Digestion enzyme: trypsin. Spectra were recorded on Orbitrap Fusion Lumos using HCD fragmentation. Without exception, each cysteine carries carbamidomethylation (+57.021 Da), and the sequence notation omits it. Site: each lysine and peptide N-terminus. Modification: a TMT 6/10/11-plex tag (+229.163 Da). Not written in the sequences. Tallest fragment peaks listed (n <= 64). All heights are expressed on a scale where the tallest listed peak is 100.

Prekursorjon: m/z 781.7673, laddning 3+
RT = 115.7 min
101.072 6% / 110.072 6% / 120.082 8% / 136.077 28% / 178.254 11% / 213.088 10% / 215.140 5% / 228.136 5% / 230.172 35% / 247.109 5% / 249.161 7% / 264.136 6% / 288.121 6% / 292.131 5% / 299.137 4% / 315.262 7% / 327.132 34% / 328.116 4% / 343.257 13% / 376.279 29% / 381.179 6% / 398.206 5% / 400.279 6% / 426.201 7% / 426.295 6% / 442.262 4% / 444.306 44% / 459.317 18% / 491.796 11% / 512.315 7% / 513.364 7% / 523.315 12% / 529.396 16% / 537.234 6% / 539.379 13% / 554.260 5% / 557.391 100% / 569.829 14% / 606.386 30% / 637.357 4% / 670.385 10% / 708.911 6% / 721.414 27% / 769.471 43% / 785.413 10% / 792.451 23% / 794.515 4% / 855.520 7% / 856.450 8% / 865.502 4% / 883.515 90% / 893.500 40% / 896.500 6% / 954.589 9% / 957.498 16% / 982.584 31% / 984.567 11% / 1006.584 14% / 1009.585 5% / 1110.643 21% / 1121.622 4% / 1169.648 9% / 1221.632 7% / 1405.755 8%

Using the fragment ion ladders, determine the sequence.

At charge 3+, a precursor m/z of 781.7673 gives a neutral mass of 2342.280 Da.

y series | from C-terminus | start H2O + H+ (19.018):
y1 376.279: +357.261 = K(+229.16)
y2 523.315: +147.036 = M(+15.99)
y3 670.385: +147.070 = F
y4 785.413: +115.028 = D
y5 856.450: +71.037 = A
y6 957.498: +101.048 = T
Last y ion to MH+: 1385.79 = residues left unassigned

b ladder, read from the N-terminal end, beginning with a proton (1.007):
b1 343.257: +342.250 = L/I with the terminal +229.16
b2 444.306: +101.049 = T
b3 557.391: +113.085 = L/I
b5 769.471: +212.080 = a gap, perhaps D + P
b6 883.515: +114.044 = N
b7 982.584: +99.069 = V
b8 1110.643: +128.059 = Q

Given the precursor mass, the b ion at 1110.643 and the y ion at 957.498 break bonds that are 276.15 apart: a gap, perhaps L/I + Y

Putting the steps together: LTL<212.080>NVQ<276.15>TADFM[Oxidation]K. This is not a full sequence. Any L could be I.

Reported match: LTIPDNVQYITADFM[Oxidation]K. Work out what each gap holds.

212.080: PD, 212.080 by calculation
276.15: YI, 276.147 by calculation
Whole peptide: calculated 2342.260 Da, measured 2342.280.

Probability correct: 99%
Fragment annotation:
101.072: immonium Q
120.082: immonium F
136.077: immonium Y
213.088: internal PD
215.140: internal TI
228.136: internal VQ
230.172: tag ion
264.136: internal QY-CO
288.121: internal TAD
292.131: internal QY
315.262: a1
327.132: internal PDN
343.257: b1
376.279: y1
426.201: internal PDNV
426.295: b2-H2O
444.306: b2
459.317: y2-CH4SO
523.315: y2
529.396: a3
539.379: b3-H2O
554.260: internal PDNVQ
557.391: b3
606.386: y3-CH4SO
670.385: y3
721.414: y4-CH4SO
769.471: b5
785.413: y4
792.451: y5-CH4SO
855.520: a6
856.450: y5
865.502: b6-H2O
883.515: b6
893.500: y6-CH4SO
954.589: a7
957.498: y6
982.584: b7
1006.584: y7-CH4SO
1110.643: b8
1169.648: y8-CH4SO